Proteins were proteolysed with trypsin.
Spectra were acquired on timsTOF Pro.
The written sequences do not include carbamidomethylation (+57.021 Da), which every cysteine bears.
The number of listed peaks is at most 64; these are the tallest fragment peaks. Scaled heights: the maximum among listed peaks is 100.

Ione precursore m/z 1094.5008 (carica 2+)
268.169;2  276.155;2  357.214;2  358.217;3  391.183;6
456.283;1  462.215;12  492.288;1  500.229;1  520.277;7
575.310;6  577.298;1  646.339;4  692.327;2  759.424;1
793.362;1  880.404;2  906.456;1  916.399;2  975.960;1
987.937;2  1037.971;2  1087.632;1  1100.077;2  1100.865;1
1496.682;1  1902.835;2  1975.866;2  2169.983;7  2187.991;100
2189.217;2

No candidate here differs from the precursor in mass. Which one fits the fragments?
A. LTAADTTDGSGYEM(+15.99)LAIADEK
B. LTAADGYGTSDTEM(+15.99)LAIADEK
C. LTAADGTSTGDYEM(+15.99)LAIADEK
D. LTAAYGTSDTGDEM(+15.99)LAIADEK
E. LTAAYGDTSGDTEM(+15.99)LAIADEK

The answer is LTAAYGDTSGDTEM(+15.99)LAIADEK, option E. Matched b and y ions per candidate: 11 for A, 13 for B, 11 for C, 14 for D and 17 for E.

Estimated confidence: 99%
Peak labels: precursor+ = 2187.991, y4+ = 462.215, b5+ = 520.277, y3+ = 391.183, y5+ = 575.310, y6+ = 646.339, y18+ = 1902.835, y2+ = 276.155, y17++ = 916.399, b9+ = 880.404, b4+ = 357.214, b3-H2O+ = 268.169, b7+ = 692.327, y20++ = 1037.971, y14+ = 1496.682, y8+ = 906.456, y7+ = 759.424, b8+ = 793.362, b6+ = 577.298